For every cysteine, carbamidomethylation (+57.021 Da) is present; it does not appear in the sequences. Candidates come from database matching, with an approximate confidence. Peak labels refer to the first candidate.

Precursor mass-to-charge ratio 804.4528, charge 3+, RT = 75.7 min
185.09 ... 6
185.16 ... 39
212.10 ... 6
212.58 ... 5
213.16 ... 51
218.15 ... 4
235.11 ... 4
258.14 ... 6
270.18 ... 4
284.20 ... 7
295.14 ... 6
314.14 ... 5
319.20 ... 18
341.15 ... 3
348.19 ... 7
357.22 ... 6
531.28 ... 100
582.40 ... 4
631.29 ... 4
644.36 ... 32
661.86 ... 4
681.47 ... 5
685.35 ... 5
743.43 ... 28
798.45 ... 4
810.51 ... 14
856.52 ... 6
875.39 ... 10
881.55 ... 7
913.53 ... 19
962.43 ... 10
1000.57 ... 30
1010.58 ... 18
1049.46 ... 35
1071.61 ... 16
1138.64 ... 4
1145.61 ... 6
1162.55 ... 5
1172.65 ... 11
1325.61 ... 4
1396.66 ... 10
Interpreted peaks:
218.15 → y2 +AK
319.20 → y3 +T
531.28 → y5 +PD
644.36 → y6 +I
743.43 → y7 +V
856.52 → y8 +L
913.53 → y9 +G
1000.57 → y10 +S
1071.61 → y11 +A
1172.65 → y12 +T
213.16 → b2 +IV
582.40 → b5 +IKQ
681.47 → b6 +V
810.51 → b7 +E
881.55 → b8 +A
1010.58 → b9 +E
1138.64 → b10 +Q
185.16 → a2
798.45 → parent-H2O³⁺
258.14 → internal SGL
270.18 → internal GLV
314.14 → internal PDT
357.22 → internal SGLV
Match: IVIKQVEAEQTTASGLVIPDTAK (confidence 99%)
Mods: none; Chemical formula: C106H183N27O36; Share of listed intensity explained: 76%; Backbone bonds with an ion: 17 of 22; Neutral mass: 2410.337 Da; Order not shown by the fragments: I1-V2, I3-Q5, P19-D20, A22-K23

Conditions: Species of origin: Microbacterium sp. Experimental condition: strain: Viu2A. Enzyme used for proteolysis: trypsin. Instrument = Q Exactive HF.